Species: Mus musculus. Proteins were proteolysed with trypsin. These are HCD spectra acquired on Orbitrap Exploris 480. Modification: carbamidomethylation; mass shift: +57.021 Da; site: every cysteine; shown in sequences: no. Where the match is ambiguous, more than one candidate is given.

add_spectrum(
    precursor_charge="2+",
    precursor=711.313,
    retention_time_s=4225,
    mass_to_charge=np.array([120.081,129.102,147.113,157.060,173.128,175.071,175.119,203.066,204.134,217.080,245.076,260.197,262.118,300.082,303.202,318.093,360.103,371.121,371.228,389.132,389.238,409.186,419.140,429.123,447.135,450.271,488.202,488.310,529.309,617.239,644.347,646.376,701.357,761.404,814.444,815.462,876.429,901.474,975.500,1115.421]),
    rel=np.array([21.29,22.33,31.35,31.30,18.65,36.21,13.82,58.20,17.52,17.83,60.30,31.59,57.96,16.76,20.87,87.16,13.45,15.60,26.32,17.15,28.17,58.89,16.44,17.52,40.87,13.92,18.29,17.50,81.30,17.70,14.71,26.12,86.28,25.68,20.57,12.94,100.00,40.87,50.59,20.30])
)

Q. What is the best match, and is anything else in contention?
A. SDDEVDDSAVELK - 99%

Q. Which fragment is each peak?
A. 129.10 = y1-H2O; 147.11 = y1; 175.07 = a2; 203.07 = b2; 217.08 = internal-DE-CO; 245.08 = internal-DE; 260.20 = y2; 300.08 = b3-H2O; 318.09 = b3; 360.10 = internal-DDE; 371.23 = y3-H2O; 389.13 = internal-DDSA; 389.24 = y3; 419.14 = a4; 429.12 = b4-H2O; 447.14 = b4; 488.31 = y4; 646.38 = y6; 761.40 = y7; 876.43 = y8; 975.50 = y9
Apparently also in the isolation window: SSSGSEHSTEGSVSLGDGPLSR [z=3] - 175.12 = y1; 529.31 = y5; 701.36 = y7; 814.44 = y8; 901.47 = y9